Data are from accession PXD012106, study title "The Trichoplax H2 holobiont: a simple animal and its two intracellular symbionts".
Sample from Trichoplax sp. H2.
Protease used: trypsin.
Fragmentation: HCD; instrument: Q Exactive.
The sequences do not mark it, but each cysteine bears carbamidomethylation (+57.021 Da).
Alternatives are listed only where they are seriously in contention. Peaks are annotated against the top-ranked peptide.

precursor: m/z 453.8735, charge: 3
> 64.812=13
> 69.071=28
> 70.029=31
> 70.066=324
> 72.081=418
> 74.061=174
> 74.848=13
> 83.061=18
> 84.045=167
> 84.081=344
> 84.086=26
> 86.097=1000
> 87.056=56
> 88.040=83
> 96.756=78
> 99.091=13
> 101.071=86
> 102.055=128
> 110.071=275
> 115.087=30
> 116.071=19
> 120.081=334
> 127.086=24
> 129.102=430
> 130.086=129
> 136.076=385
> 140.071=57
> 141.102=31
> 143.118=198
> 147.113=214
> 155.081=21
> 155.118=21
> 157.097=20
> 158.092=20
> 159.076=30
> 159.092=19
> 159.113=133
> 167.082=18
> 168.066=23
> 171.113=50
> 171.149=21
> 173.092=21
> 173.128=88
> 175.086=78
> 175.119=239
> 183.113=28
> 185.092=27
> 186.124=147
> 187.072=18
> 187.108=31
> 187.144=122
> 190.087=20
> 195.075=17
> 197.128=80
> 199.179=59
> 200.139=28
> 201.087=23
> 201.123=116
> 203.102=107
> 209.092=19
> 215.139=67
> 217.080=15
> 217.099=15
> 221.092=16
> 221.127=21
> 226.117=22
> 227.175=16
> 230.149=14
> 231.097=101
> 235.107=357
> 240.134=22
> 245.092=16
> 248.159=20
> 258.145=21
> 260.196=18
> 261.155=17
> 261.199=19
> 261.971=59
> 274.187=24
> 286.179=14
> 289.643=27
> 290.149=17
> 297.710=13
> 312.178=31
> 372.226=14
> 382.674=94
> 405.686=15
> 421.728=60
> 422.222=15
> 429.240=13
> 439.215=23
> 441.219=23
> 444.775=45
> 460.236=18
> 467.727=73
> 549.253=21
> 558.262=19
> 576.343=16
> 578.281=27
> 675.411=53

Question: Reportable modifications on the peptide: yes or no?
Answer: None to report.

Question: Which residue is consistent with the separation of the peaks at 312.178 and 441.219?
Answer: Observed 129.041, residue mass 129.043, matched to glutamate (E).

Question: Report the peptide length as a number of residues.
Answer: It contains 11 residues.

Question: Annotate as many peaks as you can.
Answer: 175.119: y1 | 312.178: y2 | 441.219: y3 | 578.281: y4 | 289.643: y4²⁺ | 382.674: y6²⁺ | 439.215: y7²⁺ | 467.727: y8²⁺ | 549.253: y9²⁺ | 158.092: y1-NH3 | 245.092: b2-H2O | 88.040: a1 | 235.107: a2 | 84.045: imm E-H2O | 86.097: imm L/I | 102.055: imm E | 110.071: imm H | 120.081: imm F | 136.076: imm Y

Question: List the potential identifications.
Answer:
- DFYGIGEHEHR, probability 98%

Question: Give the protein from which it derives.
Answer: P-type domain-containing protein (TRIADDRAFT_37758, B3RWC2, Trichoplax adhaerens), residues 1108 to 1118; number of other genes with the same peptide: 1.

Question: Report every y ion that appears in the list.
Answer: y1, y2, y3, y4, y6, y7, y8 and y9.

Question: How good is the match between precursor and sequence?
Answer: The mass error is -1.2 ppm, as the calculated m/z is 453.8741.